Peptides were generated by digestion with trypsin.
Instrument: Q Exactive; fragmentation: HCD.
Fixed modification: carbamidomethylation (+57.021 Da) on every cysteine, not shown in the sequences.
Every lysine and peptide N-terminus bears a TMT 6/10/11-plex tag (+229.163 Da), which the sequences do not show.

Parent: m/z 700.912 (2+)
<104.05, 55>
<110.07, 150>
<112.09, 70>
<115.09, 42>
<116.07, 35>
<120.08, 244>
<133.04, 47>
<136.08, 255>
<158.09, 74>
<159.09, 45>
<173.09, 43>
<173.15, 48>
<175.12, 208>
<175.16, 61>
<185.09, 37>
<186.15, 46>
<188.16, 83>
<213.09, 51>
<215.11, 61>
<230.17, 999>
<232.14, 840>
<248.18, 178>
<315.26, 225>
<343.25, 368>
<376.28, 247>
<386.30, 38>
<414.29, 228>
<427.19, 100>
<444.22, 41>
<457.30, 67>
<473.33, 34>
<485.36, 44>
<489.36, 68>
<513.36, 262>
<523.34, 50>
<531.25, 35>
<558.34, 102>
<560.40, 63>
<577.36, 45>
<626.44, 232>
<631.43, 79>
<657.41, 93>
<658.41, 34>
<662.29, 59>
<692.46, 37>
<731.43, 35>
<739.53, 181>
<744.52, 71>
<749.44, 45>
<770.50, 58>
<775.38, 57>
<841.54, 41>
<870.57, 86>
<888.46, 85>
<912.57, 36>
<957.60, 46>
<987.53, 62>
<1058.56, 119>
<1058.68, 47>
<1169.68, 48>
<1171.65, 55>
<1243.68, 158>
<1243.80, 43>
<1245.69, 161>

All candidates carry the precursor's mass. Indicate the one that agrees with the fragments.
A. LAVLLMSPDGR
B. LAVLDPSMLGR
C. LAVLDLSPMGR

Best fit: A

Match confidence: 99%
Fragment annotation: y1 at 175.12; y2 at 232.14; y4 at 444.22; y5 at 531.25; y6 at 662.29; y7 at 775.38; y8 at 888.46; y9 at 987.53; y10 at 1058.56; b1 at 343.25; b2 at 414.29; b3 at 513.36; b4 at 626.44; b5 at 739.53; b6 at 870.57; b7 at 957.60; b9 at 1169.68; y1-NH3 at 158.09; y2-NH3 at 215.11; y4-NH3 at 427.19; a1 at 315.26; a2 at 386.30; a3 at 485.36; SP internal at 185.09; PD internal at 213.09; imm(M) at 104.05; imm(R-NH3) at 112.09; tag ion at 230.17